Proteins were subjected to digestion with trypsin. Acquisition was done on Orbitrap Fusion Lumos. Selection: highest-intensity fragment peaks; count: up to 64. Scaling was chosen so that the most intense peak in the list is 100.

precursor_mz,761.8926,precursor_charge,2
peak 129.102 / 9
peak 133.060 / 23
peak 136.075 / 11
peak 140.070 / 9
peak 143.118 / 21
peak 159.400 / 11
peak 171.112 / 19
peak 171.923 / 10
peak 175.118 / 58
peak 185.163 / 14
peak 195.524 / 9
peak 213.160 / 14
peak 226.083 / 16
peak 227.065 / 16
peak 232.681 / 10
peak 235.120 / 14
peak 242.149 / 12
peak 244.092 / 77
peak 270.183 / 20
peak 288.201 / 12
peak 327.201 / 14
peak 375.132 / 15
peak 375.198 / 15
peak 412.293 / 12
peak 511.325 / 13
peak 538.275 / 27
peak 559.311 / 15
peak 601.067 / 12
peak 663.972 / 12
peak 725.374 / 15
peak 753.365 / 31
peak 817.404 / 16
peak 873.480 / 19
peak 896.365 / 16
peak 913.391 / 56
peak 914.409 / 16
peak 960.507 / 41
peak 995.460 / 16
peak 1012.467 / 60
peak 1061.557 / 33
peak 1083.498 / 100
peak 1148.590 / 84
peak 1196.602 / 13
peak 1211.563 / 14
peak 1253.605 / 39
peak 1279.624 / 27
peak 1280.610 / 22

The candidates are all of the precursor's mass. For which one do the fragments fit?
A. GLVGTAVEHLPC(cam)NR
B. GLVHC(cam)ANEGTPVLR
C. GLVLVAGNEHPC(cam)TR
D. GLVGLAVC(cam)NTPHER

GLVGLAVC(cam)NTPHER, listed as D. For the b and y ions, the match counts are 6 for A, 5 for B, 5 for C and 12 for D.

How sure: 99%
Matched peaks: 175.12 is y1+, 538.28 is y4+, 753.37 is y6+, 913.39 is y7+, 1012.47 is y8+, 1083.50 is y9+, 1196.60 is y10+, 1253.61 is y11+, 171.11 is b2+, 270.18 is b3+, 327.20 is b4+, 511.33 is b6+, 896.37 is y7-NH3+, 143.12 is a2+, 185.16 is LV-CO internal, 213.16 is LV internal, 235.12 is PH internal, 242.15 is GLA internal